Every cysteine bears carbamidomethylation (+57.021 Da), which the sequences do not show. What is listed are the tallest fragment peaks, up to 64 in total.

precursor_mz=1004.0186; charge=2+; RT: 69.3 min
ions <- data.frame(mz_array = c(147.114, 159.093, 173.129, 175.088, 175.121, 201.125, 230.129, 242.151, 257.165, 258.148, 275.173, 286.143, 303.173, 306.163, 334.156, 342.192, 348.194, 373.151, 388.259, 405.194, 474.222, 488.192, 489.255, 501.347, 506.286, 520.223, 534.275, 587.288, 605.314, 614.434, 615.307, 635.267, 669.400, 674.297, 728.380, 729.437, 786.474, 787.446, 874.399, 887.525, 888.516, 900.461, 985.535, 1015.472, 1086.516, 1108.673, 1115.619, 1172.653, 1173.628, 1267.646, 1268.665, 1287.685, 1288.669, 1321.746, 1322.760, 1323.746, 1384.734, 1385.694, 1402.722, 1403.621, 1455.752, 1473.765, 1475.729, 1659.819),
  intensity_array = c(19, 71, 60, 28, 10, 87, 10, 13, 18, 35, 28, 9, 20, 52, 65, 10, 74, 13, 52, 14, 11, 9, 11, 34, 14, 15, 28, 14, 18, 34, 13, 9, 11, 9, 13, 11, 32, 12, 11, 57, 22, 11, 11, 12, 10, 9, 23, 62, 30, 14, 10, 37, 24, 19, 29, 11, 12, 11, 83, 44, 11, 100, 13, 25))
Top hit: SIFWADDGLDTGDLLLQK
Conf.: firm
Mods: none; Chemical formula: C91H139N21O30; Mass error: +11.4 ppm; Intensity explained: 72%; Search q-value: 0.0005; Observed mass: 2006.023 Da; Peptide ends: one end was not made by the enzyme; Residues whose order the peaks leave open: S1-I2, L9-D10
Peak assignments: 147.114 -> y1; 275.173 -> y2; 388.259 -> y3; 501.347 -> y4; 614.434 -> y5; 729.437 -> y6; 786.474 -> y7; 887.525 -> y8; 1115.619 -> y10; 1172.653 -> y11; 1287.685 -> y12; 1402.722 -> y13; 1473.765 -> y14; 1659.819 -> y15; 201.125 -> b2; 348.194 -> b3; 534.275 -> b4; 605.314 -> b5; 258.148 -> y2-NH3; 985.535 -> y9-NH3; 1385.694 -> y13-NH3; 1455.752 -> y14-H2O; 728.380 -> y14-H2O++; 587.288 -> b5-H2O; 173.129 -> a2; 242.151 -> internal-LQ; 286.143 -> internal-DGL; 306.163 -> internal-FW-CO; 334.156 -> internal-FW; 373.151 -> internal-WAD; 405.194 -> internal-FWA; 520.223 -> internal-FWAD; 159.093 -> W immonium

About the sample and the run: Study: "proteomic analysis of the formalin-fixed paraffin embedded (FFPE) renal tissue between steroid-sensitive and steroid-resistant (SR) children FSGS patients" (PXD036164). Derived from Homo sapiens. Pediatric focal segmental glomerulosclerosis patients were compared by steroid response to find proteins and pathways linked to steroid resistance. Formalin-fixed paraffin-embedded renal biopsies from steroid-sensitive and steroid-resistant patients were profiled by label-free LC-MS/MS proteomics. Sample conditions: material: kidney biopsy, formalin-fixed paraffin-embedded; clinical group: focal segmental glomerulosclerosis (children). Protease used: trypsin. Instrument: Q Exactive HF, HCD.